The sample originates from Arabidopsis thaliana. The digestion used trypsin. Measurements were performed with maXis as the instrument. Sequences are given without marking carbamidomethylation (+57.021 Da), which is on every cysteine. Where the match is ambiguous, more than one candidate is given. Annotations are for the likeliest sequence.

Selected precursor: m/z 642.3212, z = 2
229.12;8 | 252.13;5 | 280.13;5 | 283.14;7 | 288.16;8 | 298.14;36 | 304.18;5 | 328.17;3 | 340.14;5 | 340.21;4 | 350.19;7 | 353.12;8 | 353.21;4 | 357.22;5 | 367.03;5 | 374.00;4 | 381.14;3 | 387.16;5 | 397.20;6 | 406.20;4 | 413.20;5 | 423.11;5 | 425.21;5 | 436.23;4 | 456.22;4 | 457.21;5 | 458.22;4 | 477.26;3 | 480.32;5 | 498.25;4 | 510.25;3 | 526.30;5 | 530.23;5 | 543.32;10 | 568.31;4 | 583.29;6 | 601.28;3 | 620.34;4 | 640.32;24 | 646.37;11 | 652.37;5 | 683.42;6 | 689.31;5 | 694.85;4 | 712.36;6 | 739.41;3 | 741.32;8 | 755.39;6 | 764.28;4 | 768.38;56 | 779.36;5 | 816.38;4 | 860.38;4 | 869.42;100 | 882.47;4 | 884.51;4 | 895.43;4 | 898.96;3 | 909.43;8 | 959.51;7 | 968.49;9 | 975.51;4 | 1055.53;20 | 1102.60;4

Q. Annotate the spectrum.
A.
436.23 → y3
583.29 → y4
640.32 → y5
768.38 → y7
869.42 → y8
968.49 → y9
1055.53 → y10
229.12 → b2
298.14 → b3-H2O
397.20 → b4-H2O
498.25 → b5-H2O
288.16 → a3

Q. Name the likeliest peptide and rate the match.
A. DLSVTGAGFNFR
Match probability: 99%

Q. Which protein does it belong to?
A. Vacuolar protein sorting-associated protein 53 A (VPS53, Q0WQF4), residues 378 to 389; it is shared, with other genes numbering 3.

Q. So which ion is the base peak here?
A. m/z 869.42 represents y8, namely the last 8 residues (TGAGFNFR), charge 1+.